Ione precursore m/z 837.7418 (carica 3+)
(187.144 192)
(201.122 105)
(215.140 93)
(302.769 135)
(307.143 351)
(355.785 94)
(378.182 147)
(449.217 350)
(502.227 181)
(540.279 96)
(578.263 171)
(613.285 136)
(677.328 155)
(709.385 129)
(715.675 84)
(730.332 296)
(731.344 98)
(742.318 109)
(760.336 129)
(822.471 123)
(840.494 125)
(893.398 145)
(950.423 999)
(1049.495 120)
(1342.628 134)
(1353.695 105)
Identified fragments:
307.143  y2
378.182  y3
449.217  y4
578.263  y5
677.328  y6
893.398  y8
950.423  y9
1049.495  y10
215.140  b2
840.494  b8
709.385  b7-H2O
822.471  b8-H2O
187.144  a2
201.122  internal LS
Candidate sequences:
1. TLLGQDVIFLSDC[+57.0215]VGSEVEAAC[+57.0215]K	good, 90%
Modified residues: carbamidomethylation on C13 and carbamidomethylation on C22; Formula: C107H175N27O38S2; Precursor error: +0.1 ppm; Bonds covered: 10 of 22; From protein: Phosphoglycerate kinase (Pgk, Q01604); Protein's organism: Drosophila melanogaster; Observed mass: 2510.204 Da

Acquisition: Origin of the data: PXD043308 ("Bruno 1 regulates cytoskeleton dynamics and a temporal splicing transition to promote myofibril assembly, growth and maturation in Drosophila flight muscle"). The sample under study is from Drosophila melanogaster. Recorded for this sample: material: flight muscle. The sample was digested using trypsin. Peptides were fragmented with HCD and the spectra were recorded on Q Exactive HF.